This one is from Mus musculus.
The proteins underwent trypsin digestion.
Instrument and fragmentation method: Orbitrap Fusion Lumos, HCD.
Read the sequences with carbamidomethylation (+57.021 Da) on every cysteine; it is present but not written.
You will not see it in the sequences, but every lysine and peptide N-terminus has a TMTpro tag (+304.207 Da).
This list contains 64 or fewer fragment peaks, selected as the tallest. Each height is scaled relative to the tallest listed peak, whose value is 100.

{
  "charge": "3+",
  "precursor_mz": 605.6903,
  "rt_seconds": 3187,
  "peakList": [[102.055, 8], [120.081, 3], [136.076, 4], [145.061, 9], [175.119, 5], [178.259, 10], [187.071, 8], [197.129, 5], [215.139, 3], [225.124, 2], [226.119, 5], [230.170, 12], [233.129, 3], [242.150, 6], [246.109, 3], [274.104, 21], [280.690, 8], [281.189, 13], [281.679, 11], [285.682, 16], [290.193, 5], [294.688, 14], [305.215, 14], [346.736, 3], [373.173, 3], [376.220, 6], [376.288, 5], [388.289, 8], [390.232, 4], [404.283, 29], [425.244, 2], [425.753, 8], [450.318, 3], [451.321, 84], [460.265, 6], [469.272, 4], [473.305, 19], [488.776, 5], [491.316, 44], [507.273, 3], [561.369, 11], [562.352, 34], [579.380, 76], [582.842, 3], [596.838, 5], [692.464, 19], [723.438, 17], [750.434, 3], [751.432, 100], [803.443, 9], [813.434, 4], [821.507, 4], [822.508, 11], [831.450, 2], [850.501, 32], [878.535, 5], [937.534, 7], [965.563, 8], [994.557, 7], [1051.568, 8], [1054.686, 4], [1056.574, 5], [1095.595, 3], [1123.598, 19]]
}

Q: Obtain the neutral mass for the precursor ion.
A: It is 1814.049 Da, since (m/z − 1.00728) × 3 gives that value.

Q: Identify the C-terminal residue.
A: K, lysine.

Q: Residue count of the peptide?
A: It contains 11 residues.

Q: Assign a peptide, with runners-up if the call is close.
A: VSPYVSGEIQK
Confidence in the match: 0.99
Other candidates: none found

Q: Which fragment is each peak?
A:
451.321	y1
579.380	y2
290.193	y2²⁺
692.464	y3
346.736	y3²⁺
821.507	y4
878.535	y5
965.563	y6
404.283	b1
491.316	b2
751.432	b4
850.501	b5
937.534	b6
994.557	b7
1123.598	b8
561.369	y2-H2O
562.352	y2-NH3
281.679	y2-NH3²⁺
473.305	b2-H2O
376.288	a1
723.438	a4
822.508	a5
145.061	internal SG
187.071	internal GE
242.150	internal IQ
274.104	internal SGE
373.173	internal VSGE
102.055	immonium E
136.076	immonium Y
305.215	tag ion

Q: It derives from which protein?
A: Interferon-induced 35 kDa protein homolog (Ifi35, Q9D8C4), residues 211 to 221.

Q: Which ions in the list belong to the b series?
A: b1, b2, b4, b5, b6, b7 and b8.

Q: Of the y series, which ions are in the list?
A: y1, y2, y3, y4, y5 and y6.